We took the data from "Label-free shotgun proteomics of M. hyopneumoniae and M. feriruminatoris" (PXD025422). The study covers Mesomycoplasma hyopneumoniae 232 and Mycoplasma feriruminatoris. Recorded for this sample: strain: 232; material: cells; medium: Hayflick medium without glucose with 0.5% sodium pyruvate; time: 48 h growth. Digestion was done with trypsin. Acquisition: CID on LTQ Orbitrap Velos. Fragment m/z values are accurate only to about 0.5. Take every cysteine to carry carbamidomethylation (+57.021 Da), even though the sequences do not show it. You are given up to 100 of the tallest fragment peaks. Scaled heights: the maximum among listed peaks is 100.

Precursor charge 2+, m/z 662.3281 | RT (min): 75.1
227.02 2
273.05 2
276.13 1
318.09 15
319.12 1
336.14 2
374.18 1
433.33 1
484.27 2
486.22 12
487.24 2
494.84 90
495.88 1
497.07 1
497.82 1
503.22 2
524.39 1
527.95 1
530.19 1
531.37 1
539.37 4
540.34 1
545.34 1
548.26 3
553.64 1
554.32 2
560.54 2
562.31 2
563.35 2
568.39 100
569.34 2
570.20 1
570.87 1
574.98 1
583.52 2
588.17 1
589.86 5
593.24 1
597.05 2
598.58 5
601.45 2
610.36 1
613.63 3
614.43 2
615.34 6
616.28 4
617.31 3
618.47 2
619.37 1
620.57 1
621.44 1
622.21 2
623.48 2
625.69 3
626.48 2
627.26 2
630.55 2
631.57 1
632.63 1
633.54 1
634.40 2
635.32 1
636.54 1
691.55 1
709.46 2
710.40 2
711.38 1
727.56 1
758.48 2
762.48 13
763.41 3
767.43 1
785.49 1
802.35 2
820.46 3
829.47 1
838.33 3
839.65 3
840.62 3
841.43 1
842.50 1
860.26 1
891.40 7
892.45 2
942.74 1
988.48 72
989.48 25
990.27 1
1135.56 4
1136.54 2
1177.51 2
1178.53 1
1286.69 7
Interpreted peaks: 486.22: y(4); 615.34: y(5) +E; 762.48: y(6) +F; 891.40: y(7) +E; 988.48: y(8) +P; 494.84: y(8)++; 1135.56: y(9) +F; 568.39: y(9)++; 709.46: b(6); 838.33: b(7) +E; 318.09: b(3)-H2O; 820.46: b(7)-H2O; 487.24: y(4) isotope; 763.41: y(6) isotope; 892.45: y(7) isotope; 989.48: y(8) isotope; 1136.54: y(9) isotope
Candidate sequences: {"STFPEFEPIEK": "firm, 99%"}
Mods: none
Formula: C62H90N12O20
Monoisotopic mass: 1322.6394 Da
Cleavages seen: 6 of 10
Organism: Mesomycoplasma hyopneumoniae